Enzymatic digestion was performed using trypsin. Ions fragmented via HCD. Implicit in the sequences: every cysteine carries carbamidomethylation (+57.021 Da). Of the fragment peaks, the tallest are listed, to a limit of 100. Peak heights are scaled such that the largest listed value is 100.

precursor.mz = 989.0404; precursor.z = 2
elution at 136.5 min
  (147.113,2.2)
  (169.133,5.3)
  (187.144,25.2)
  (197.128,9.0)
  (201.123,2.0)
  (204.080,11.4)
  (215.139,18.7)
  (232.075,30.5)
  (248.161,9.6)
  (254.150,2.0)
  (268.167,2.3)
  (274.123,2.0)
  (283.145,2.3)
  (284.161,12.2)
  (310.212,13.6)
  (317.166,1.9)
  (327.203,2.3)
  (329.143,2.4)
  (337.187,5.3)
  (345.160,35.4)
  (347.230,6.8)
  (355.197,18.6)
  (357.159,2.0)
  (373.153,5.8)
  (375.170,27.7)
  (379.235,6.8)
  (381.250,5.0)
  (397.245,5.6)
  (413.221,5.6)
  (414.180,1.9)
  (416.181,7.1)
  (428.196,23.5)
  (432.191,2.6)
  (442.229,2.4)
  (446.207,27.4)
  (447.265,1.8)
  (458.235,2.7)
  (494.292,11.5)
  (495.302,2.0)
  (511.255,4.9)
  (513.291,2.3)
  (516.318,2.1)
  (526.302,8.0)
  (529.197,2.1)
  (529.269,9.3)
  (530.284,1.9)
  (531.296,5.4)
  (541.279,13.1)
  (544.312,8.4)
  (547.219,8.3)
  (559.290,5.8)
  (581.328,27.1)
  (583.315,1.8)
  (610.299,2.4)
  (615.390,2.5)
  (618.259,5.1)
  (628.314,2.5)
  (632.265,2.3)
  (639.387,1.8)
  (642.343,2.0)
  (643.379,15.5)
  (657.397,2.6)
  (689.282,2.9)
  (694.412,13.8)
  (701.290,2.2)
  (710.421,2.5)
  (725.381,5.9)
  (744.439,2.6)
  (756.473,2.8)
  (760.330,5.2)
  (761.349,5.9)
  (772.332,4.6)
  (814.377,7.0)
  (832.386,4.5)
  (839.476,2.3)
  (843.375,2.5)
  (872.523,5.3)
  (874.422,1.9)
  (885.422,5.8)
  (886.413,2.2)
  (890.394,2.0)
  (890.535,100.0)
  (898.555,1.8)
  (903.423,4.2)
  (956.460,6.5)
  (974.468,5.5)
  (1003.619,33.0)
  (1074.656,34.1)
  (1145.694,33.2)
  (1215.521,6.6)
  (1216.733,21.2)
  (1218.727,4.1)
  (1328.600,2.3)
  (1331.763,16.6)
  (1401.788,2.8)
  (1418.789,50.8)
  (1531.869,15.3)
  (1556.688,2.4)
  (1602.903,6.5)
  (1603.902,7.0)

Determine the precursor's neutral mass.
1976.066 Da. Working: subtract the proton mass 1.00728 from the m/z, then multiply by 2.

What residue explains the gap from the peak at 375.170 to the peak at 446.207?
The gap comes to 71.037. The residue that fits is alanine (A), residue mass 71.037.

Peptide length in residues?
The peptide is 19 residues long.

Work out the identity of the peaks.
147.113 (y1); 248.161 (y2); 347.230 (y3); 494.292 (y4); 581.328 (y5); 694.412 (y6); 890.535 (y8); 1003.619 (y9); 1074.656 (y10); 1145.694 (y11); 1216.733 (y12); 1331.763 (y13); 1418.789 (y14); 1531.869 (y15); 1602.903 (y16); 215.139 (b2); 375.170 (b3); 446.207 (b4); 559.290 (b5); 761.349 (b7); 832.386 (b8); 903.423 (b9); 974.468 (b10); 872.523 (y8-H2O); 197.128 (b2-H2O); 357.159 (b3-H2O); 428.196 (b4-H2O); 541.279 (b5-H2O); 628.314 (b6-H2O); 814.377 (b8-H2O); 885.422 (b9-H2O); 187.144 (a2); 531.296 (a5); 201.123 (internal LS); 204.080 (internal CA-CO); 232.075 (internal CA); 274.123 (internal IC); 310.212 (internal LPV); 327.203 (internal AAAL); 329.143 (internal DAAA); 345.160 (internal ICA); 381.250 (internal ALPV); 397.245 (internal PVLS); 432.191 (internal CALS); 544.312 (internal PVLSF); 643.379 (internal PVLSFV); 1603.902 (y16 isotope)

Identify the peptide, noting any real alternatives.
  TICALSDAAALPVLSFVTK - 99%

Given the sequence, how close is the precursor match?
The mass error is +0.5 ppm, as the calculated m/z is 989.0399.

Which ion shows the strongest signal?
For m/z 890.535, the assignment is y8: the last 8 residues (PVLSFVTK), charge 1+.

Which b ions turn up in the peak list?
b2, b3, b4, b5, b7, b8, b9 and b10.